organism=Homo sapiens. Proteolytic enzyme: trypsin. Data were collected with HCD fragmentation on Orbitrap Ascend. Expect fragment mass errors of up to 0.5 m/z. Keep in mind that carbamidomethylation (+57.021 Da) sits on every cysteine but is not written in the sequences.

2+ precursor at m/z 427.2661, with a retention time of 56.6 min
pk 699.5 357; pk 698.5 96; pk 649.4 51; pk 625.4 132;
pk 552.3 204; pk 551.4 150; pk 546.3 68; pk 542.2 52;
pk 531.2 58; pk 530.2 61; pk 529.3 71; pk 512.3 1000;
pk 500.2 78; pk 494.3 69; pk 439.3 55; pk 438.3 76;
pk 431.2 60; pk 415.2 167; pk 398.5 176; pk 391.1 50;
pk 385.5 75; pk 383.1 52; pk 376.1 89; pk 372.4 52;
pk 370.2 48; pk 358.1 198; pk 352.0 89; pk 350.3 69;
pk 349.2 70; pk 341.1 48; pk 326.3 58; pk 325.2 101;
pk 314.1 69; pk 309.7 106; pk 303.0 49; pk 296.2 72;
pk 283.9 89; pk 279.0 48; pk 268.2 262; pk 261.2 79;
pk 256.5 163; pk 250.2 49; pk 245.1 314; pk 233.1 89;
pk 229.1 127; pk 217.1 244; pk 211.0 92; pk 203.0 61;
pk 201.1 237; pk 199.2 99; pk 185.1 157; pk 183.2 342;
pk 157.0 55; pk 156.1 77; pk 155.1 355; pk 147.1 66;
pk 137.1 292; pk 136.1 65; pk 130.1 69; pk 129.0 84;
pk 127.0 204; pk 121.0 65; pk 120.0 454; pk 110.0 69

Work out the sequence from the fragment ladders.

Precursor record: m/z 427.2661 | charge 2+ | neutral mass 852.518 Da.

y ions read from the C-terminal end; the starting point is water plus a proton (19.018):
y? 155.1: +136.1 = unidentified residues
y? 268.2: +113.1 = L/I
y? 415.2: +147.0 = F
y? 512.3: +97.1 = P
y? 625.4: +113.1 = L/I
MH+ - last y ion: 228.1 = a gap consistent with D + L/I, or E + V, or M + P, or N + N

The b ladder begins at 1.007 (a proton) and is read from the N-terminus:
b2 229.1: +228.1 = a gap consistent with D + L/I, or E + V, or M + P, or N + N
b4 439.3: +210.2 = a gap consistent with L/I + P
b6 699.5: +260.2 = a gap consistent with E + M, or F + L/I, or L/I + M(+15.99), or P + Y
Step from the last b ion to MH+ less water: 136.0 = unidentified residues

From these steps alone: [228.1 Da]LPFL[136.1 Da]. L = Leu or Ile.

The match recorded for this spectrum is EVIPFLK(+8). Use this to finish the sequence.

EV weighs 228.111, for the gap of 228.1.
K(+8) weighs 136.109, for the gap of 136.1.
Calculated mass 852.520 Da; observed 852.518 Da.

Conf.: 0.99
Annotation: 120.0 (Imm-F) | 137.1 (y1-H2O+) | 155.1 (y1+) | 201.1 (a2+) | 211.0 (b2-H2O+) | 229.1 (b2+) | 250.2 (y2-H2O+) | 268.2 (y2+) | 415.2 (y3+) | 439.3 (b4+) | 494.3 (y4-H2O+) | 512.3 (y4+) | 625.4 (y5+) | 699.5 (b6+)